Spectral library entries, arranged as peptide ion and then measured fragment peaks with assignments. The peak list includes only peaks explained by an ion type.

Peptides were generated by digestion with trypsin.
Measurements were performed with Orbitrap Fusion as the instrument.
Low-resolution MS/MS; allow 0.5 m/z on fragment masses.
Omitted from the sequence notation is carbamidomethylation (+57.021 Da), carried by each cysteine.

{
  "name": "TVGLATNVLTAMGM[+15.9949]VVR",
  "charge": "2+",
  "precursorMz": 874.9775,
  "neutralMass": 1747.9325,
  "peakList": [[173.1, 46, "a2"], [175.1, 19, "y1"], [183.1, 14, "b2-H2O"], [201.1, 38, "b2"], [258.1, 50, "b3"], [343.2, 44, "a4"], [353.2, 15, "b4-H2O"], [424.2, 25, "b5-H2O"], [525.2, 15, "b6-H2O"], [543.2, 13, "b6"], [577.3, 42, "y5"], [708.3, 37, "y6"], [709.4, 19, "y6 13C"], [738.4, 19, "b8-H2O"], [756.3, 22, "b8"], [779.3, 26, "y7"], [851.4, 19, "b9-H2O"], [852.5, 21, "b9-NH3"], [880.4, 86, "y8"], [881.5, 40, "y8 13C"], [993.5, 100, "y9"], [994.5, 54, "y9 13C"], [1092.5, 40, "y10"], [1093.5, 22, "y10 13C"], [1206.6, 58, "y11"], [1207.6, 32, "y11 13C"], [1307.6, 38, "y12"], [1308.6, 27, "y12 13C"], [1378.7, 45, "y13"], [1379.6, 22, "y13 13C"]]
}
Reliability: very likely

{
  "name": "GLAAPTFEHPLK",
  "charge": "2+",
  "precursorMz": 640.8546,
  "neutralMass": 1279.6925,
  "peakList": [[129.1, 30, "y1-H2O"], [143.1, 37, "a2"], [147.1, 15, "y1"], [171.1, 34, "b2"], [242.1, 79, "b3"], [285.2, 15, "a4"], [313.2, 14, "b4"], [357.3, 15, "y3"], [484.7, 35, "y8++"], [494.3, 9, "y4"], [520.2, 16, "y9++"], [623.3, 14, "y5"], [631.8, 11, "precursor-H2O++"], [770.4, 16, "y6"], [871.4, 14, "y7"], [968.5, 100, "y8"], [969.5, 56, "y8 13C"], [1039.5, 13, "y9"], [1110.5, 20, "y10"], [1111.6, 11, "y10 13C"]]
}
Reliability: near certain

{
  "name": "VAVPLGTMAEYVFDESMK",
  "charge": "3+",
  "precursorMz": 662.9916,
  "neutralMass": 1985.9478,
  "peakList": [[129.0, 12, "y1-H2O"], [136.1, 46, "Imm-Y"], [143.1, 13, "a2"], [147.1, 9, "y1"], [171.1, 25, "b2"], [183.1, 15, "y3++"], [278.1, 11, "y2"], [494.2, 12, "y4"], [609.2, 32, "y5"], [610.2, 16, "y5 13C"], [756.3, 100, "y6"], [757.3, 42, "y6 13C"], [769.4, 11, "b8"], [840.4, 11, "b9"], [855.4, 30, "y7"], [856.4, 18, "y7 13C"], [859.8, 30, "y15++"], [1018.4, 23, "y8"], [1019.4, 12, "y8 13C"], [1147.4, 10, "y9"], [1218.4, 12, "y10"]]
}
Reliability: near certain